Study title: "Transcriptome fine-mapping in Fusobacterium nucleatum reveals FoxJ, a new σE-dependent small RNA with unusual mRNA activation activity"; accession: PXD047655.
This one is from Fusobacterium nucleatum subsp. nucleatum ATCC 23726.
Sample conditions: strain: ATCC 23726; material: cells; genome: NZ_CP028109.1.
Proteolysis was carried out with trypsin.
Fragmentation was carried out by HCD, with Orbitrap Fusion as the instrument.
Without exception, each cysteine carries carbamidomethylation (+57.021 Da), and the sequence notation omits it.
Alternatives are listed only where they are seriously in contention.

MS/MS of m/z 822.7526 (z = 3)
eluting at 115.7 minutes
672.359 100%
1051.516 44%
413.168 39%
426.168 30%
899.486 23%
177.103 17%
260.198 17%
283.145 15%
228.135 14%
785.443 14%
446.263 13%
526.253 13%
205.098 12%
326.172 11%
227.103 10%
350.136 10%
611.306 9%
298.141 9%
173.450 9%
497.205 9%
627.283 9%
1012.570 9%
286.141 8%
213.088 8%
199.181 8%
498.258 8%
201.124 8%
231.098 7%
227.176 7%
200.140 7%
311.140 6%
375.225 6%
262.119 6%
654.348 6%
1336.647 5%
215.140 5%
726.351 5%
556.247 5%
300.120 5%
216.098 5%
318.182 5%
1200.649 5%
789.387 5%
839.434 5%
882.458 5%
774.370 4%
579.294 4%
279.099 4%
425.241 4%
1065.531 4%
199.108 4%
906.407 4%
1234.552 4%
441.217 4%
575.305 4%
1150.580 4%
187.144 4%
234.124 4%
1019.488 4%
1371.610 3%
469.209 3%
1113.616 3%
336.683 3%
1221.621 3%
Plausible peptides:
  GFINFNTELTESTLNIPEADLK | 99%
Monoisotopic mass: 2465.2326 Da; Precursor error: +1.4 ppm; From protein: TIGR03545 family protein (HMPREF0397_0789, D5RC54); Location: 354-375; Neutral mass: 2465.236 Da; Order taken from the database: G1-F2, N4-F5, N6-E11, L21-K22
What each peak is: 260.198 [y2 +LK] | 375.225 [y3 +D] | 446.263 [y4 +A] | 575.305 [y5 +E] | 672.359 [y6 +P] | 336.683 [y6 2+] | 785.443 [y7 +I] | 899.486 [y8 +N] | 1012.570 [y9 +L] | 1113.616 [y10 +T] | 1200.649 [y11 +S] | 205.098 [b2 +GF] | 318.182 [b3 +I] | 579.294 [b5 +NF] | 654.348 [y6-H2O] | 882.458 [y8-NH3] | 906.407 [b8-NH3] | 1019.488 [b9-NH3] | 177.103 [a2] | 298.141 [int. PEA] | 413.168 [int. PEAD] | 526.253 [int. PEADL]